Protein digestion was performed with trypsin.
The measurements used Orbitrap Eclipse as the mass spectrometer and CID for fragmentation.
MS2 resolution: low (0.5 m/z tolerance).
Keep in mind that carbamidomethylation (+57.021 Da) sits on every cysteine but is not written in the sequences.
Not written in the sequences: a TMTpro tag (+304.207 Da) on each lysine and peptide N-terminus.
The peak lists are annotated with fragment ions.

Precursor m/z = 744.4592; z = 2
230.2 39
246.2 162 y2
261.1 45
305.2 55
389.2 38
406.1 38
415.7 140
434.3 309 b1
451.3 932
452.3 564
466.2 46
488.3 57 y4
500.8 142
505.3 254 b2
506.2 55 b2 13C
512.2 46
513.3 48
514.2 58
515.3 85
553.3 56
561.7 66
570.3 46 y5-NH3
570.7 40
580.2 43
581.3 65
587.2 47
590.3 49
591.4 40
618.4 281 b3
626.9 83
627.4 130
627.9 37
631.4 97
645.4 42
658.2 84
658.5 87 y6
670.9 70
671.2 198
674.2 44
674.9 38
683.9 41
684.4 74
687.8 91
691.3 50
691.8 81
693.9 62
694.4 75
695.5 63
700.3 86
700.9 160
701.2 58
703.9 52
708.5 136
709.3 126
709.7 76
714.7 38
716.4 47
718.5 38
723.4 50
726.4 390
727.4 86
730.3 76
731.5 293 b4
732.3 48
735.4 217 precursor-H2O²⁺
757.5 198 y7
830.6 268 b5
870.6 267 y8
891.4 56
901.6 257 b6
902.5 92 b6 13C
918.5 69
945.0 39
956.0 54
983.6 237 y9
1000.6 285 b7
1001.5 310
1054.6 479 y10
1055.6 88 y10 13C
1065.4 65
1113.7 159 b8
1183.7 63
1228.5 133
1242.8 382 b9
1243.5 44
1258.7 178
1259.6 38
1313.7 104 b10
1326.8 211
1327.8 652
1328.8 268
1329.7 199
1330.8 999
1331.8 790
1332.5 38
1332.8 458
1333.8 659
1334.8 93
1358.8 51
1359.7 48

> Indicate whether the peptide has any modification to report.
No modifications to list.

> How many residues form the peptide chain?
11 amino acid residues.

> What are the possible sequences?
EALLVAVLEAR [confident, 99%]